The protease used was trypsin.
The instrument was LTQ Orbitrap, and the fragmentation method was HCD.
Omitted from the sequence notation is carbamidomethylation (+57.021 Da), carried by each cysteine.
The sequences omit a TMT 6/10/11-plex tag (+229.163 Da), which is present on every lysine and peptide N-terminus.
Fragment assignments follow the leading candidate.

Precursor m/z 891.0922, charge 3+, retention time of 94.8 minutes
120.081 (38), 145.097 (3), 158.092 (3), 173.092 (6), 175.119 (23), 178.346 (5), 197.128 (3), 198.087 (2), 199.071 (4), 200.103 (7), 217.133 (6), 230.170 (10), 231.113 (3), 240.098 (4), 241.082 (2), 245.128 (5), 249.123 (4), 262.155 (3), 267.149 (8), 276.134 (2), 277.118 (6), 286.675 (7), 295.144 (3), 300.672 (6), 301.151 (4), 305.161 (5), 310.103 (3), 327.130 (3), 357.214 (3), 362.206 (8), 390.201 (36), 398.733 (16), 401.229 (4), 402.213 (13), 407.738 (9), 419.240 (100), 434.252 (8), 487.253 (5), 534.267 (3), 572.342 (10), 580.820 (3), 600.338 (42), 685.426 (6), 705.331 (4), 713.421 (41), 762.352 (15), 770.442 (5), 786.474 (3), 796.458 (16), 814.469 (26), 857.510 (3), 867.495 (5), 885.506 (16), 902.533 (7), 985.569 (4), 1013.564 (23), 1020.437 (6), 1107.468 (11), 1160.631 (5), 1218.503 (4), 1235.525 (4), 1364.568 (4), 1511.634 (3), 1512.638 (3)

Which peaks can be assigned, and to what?
120.081 imm F | 145.097 int. TA-28 | 158.092 y1-17 | 173.092 int. TA | 175.119 y1 | 200.103 int. AQ | 217.133 int. PF-28 | 230.170 tag ion | 245.128 int. PF | 249.123 int. FE-28 | 267.149 int. FF-28 | 276.134 int. QF | 277.118 int. FE | 295.144 int. FF | 301.151 int. TAQ | 305.161 y2-17 | 327.130 int. NDP | 362.206 a1 | 390.201 b1 | 401.229 y3-18 | 402.213 y3-17 | 419.240 y3 | 487.253 b2 | 534.267 y4 | 572.342 a3 | 600.338 b3 | 685.426 a4 | 705.331 y6 | 713.421 b4 | 762.352 y7 | 786.474 a5 | 796.458 b5-18 | 814.469 b5 | 857.510 a6 | 867.495 b6-18 | 885.506 b6 | 985.569 a7 | 1013.564 b7 | 1020.437 y9 | 1107.468 y10 | 1160.631 b8 | 1218.503 y11-17 | 1235.525 y11 | 1364.568 y12 | 1511.634 y13 | 1512.638 y13 13C

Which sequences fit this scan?
CPLLTAQFFEQSEEGGNDPFR
Probability: 0.99

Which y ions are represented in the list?
y1, y3, y4, y6, y7, y9, y10, y11, y12 and y13.

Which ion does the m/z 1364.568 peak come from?
The annotation at m/z 1364.568 is y12, which stands for the last 12 residues (EQSEEGGNDPFR), charge 1+.